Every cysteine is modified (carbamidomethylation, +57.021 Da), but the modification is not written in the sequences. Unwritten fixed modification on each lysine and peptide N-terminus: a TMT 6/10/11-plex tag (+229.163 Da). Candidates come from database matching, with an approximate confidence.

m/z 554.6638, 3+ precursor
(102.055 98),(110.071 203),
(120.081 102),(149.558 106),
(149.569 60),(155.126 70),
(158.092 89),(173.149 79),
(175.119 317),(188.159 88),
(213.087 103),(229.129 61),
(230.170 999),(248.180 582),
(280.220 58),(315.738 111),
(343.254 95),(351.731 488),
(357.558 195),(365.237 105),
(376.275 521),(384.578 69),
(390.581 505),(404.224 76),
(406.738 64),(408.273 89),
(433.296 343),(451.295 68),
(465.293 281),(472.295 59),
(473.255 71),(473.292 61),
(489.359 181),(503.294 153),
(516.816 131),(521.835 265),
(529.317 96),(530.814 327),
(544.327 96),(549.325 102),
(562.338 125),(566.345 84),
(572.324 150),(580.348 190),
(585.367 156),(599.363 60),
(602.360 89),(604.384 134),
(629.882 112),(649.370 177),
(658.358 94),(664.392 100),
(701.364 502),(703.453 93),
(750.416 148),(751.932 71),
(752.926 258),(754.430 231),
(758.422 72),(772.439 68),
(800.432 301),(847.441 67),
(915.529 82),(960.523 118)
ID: KDLNMVVSAAR
How sure: 0.99
PTMs: only the fixed ones
Formula: C66[13C]8H130N18[15N]2O20S
Calculated monoisotopic mass: 1660.9700 Da
Intensity explained: 32%
Stretches of unproven order: K1-D2, S8-A10
Fragment assignments:
230.170: tag ion
351.731: b2++
530.814: b5++
175.119: y1
465.293: b4++
580.348: b6++
503.294: y5
960.523: y9
629.882: b7++
664.392: b8-H2O++
158.092: y1-NH3
602.360: y6
408.273: b3++
404.224: y4
847.441: y8
229.129: y2-NH3

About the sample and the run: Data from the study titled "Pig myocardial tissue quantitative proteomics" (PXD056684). The specimen is from Sus scrofa domesticus. Experimental condition: strain: Large White; material: myocardial tissue. Enzyme: trypsin. Instrument = Orbitrap Fusion; fragmentation = HCD.